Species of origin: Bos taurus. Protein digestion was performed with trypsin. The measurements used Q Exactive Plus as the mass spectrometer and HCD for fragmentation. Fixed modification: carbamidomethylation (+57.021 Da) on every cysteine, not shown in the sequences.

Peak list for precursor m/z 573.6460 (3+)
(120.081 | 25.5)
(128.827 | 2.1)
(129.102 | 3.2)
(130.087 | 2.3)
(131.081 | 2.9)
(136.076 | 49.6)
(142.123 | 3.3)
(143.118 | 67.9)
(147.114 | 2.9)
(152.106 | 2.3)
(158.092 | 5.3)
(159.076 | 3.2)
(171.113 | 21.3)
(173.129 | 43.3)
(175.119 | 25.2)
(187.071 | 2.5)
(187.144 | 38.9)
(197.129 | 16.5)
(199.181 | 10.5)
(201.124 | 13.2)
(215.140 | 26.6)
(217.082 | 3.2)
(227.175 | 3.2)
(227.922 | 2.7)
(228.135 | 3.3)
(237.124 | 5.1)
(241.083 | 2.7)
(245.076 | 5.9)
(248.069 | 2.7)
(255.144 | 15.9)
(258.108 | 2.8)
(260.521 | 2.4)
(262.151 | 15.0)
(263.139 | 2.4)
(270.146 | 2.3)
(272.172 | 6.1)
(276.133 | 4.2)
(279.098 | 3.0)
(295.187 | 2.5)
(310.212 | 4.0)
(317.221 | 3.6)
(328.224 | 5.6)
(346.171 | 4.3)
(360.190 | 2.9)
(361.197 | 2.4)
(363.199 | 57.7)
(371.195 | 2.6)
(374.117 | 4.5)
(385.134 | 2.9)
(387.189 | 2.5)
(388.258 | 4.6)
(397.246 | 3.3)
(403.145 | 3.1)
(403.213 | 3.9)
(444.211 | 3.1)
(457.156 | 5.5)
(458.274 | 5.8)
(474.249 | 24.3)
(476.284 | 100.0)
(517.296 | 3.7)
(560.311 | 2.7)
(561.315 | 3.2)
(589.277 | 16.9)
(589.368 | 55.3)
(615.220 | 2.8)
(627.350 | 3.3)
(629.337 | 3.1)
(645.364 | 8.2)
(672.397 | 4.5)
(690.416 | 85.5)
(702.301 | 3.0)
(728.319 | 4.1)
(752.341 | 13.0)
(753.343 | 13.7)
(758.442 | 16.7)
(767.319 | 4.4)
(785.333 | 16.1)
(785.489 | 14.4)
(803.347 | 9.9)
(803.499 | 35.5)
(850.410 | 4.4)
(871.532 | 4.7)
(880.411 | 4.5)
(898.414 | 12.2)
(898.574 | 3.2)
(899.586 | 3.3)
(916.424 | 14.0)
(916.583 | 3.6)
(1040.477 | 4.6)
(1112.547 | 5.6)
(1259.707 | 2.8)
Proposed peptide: GLGTDEETILTLLTSR
ID confidence: 99%
Next best: -
PTMs: none; Elemental formula: C73H127N19O28; Precursor mass error: +3.7 ppm; Backbone bonds with an ion: 12 of 15; Source protein: Annexin A5 (ANXA5, P81287); Neutral mass: 1717.916 Da; Order not fixed by the main ion series: G1-L2, T4-D5
Explained peaks: GT-CO internal = 131.08, a2 = 143.12, y1-NH3 = 158.09, GT internal = 159.08, b2 = 171.11, y1 = 175.12, TI-CO internal = 187.14, TI-H2O internal = 197.13, IL-CO internal = 199.18, TI internal = 215.14, TD internal = 217.08, IL internal = 227.18, b3 = 228.14, DE internal = 245.08, y2 = 262.15, y5^2+ = 295.19, TIL-H2O internal = 310.21, TIL internal = 328.22, y3-NH3 = 346.17, y3 = 363.20, DEE internal = 374.12, LGTD internal = 387.19, GTDE internal = 403.15, b5 = 444.21, y4-H2O = 458.27, y4 = 476.28, y5 = 589.37, y6 = 690.42, b7 = 702.30, b8-H2O = 785.33, y7-H2O = 785.49, b8 = 803.35, y7 = 803.50, b9-H2O = 898.41, y8-H2O = 898.57, b9 = 916.42, y8 = 916.58, b11-H2O = 1112.55